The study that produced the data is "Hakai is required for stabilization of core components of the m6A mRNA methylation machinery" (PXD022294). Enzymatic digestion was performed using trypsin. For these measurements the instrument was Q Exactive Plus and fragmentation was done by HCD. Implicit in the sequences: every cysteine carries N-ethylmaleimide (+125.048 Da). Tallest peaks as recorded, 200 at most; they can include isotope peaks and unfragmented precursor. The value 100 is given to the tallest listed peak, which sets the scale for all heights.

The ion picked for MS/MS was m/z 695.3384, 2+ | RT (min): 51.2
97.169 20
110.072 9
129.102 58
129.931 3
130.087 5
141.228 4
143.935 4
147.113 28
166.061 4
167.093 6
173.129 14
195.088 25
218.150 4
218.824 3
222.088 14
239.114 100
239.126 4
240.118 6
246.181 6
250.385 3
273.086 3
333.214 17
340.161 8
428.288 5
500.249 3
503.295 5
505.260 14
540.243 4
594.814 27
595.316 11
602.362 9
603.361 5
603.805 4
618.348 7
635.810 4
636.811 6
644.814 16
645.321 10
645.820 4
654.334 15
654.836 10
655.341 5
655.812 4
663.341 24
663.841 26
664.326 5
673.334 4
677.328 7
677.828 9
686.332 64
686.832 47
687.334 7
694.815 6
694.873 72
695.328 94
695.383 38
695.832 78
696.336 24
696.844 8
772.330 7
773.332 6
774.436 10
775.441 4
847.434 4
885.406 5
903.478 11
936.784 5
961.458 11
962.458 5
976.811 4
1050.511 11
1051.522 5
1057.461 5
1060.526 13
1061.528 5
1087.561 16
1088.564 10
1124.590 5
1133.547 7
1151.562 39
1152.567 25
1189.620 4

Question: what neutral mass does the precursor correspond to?
1388.662 Da, calculated as (m/z − 1.00728) × 2.

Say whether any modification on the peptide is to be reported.
Yes, it has oxidation on M4.

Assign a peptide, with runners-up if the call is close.
1) THTM(+15.99)EGVIGDSVK (99%)

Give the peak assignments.
110.072 imm H; 129.102 y1-H2O; 130.087 y1-NH3; 147.113 y1; 239.114 b2; 240.118 b2 M+1; 246.181 y2; 333.214 y3; 340.161 b3; 505.260 y5; 618.348 y6; 635.810 y12-H2O^2; 644.814 y12^2; 645.321 y12^2 M+1; 645.820 y12^2 M+2; 663.341 precursor-CH4SO^2; 663.841 precursor-CH4SO^2 M+1; 686.332 precursor-H2O^2; 686.832 precursor-H2O^2 M+1; 687.334 precursor-H2O^2 M+2; 772.330 b7; 773.332 b7 M+1; 774.436 y8; 775.441 y8 M+1; 885.406 b8; 903.478 y9; 1050.511 y10; 1051.522 y10 M+1; 1057.461 b10; 1087.561 y11-CH4SO; 1088.564 y11-CH4SO M+1; 1133.547 y11-H2O; 1151.562 y11; 1152.567 y11 M+1